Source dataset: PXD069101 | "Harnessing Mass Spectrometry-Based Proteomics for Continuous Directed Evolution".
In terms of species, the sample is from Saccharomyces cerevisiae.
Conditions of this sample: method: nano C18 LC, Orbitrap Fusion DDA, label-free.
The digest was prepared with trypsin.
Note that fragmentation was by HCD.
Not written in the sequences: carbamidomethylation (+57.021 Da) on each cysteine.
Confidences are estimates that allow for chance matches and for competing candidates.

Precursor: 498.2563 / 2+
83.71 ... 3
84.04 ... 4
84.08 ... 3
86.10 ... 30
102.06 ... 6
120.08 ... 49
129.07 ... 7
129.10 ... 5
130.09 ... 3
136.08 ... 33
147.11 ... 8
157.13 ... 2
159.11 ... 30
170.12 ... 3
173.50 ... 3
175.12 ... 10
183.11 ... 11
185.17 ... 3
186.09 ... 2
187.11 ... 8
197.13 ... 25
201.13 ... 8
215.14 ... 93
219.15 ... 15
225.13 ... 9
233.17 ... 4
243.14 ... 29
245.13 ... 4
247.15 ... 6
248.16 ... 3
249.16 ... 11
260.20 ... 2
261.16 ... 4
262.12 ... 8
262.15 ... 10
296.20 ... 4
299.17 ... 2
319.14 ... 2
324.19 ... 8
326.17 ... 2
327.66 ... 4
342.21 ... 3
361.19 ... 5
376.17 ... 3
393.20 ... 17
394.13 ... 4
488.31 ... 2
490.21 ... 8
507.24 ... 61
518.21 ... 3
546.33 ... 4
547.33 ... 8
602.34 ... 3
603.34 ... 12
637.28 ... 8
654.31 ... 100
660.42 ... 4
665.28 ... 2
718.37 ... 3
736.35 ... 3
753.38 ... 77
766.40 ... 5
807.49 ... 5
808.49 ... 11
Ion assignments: immonium E-H2O = 84.04, immonium L/I = 86.10, a1 = 102.06, immonium F = 120.08, y1 = 175.12, a2 = 215.14, VF-CO internal = 219.15, b2-H2O = 225.13, b2 = 243.14, y2-NH3 = 245.13, VF internal = 247.15, FN internal = 262.12, y2 = 262.15, y5-NH3(2+) = 319.14, b3-H2O = 324.19, y5(2+) = 327.66, b3 = 342.21, VFN internal = 361.19, y3-NH3 = 376.17, y3 = 393.20, y4-NH3 = 490.21, y4 = 507.24, y5-NH3 = 637.28, y5 = 654.31, y6-NH3 = 736.35, y6 = 753.38
Peptide: EIVFNMSR
Confidence: high
Other candidates: -
Calculated monoisotopic mass: 994.4906 Da
Precursor error: +7.5 ppm
Matched intensity: 69%
Bond coverage: 6 of 7
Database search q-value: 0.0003
Stretches of unproven order: E1-I2